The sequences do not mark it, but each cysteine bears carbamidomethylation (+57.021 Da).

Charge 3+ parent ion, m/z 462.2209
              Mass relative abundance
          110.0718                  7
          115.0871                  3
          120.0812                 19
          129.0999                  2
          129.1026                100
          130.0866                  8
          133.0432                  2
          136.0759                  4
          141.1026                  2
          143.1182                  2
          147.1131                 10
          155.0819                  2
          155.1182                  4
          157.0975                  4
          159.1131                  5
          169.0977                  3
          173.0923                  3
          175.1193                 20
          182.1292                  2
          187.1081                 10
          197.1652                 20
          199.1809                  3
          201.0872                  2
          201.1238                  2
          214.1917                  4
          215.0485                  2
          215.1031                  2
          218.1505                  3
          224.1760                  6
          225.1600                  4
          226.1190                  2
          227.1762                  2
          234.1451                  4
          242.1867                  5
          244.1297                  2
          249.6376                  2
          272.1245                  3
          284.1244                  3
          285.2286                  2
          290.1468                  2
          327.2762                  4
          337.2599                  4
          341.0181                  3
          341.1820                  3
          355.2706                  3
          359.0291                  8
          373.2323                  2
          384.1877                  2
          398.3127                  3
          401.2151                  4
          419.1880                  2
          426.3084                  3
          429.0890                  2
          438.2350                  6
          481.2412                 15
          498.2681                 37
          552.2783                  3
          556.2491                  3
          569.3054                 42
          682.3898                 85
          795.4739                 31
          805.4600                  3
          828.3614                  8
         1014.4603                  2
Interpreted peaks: y1 175.1193 | y2 290.1468 | y3 419.1880 | y4 556.2491 | y7 828.3614 | y9 1014.4603 | b2 157.0975 | b3 272.1245 | a2 129.1026 | a3 244.1297 | imm(H) 110.0718
Leading candidate: GVDVSVGSQHEDR
Assignment confidence: near certain
Modified residues: none
Error: +2.2 ppm
Explained intensity: 27%
Bonds covered: 8 of 12
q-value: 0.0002
Source protein: Lipopolysaccharide-responsive and beige-like anchor protein (Lrba, Q9ESE1)
Protein positions: 964-976
Species: Mus musculus
Order taken from the database: G1-V2, S5-V6, G7-Q9

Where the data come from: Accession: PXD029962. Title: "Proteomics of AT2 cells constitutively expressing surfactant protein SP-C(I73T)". Sample from Mus musculus. Experimental condition: strain: C57BL/6J; material: isolated lung alveolar type 2 cells; genotype: Sftpc I73T knock-in (I73T/CreERT). Digestion enzyme: trypsin. Acquired on Q Exactive HF with HCD.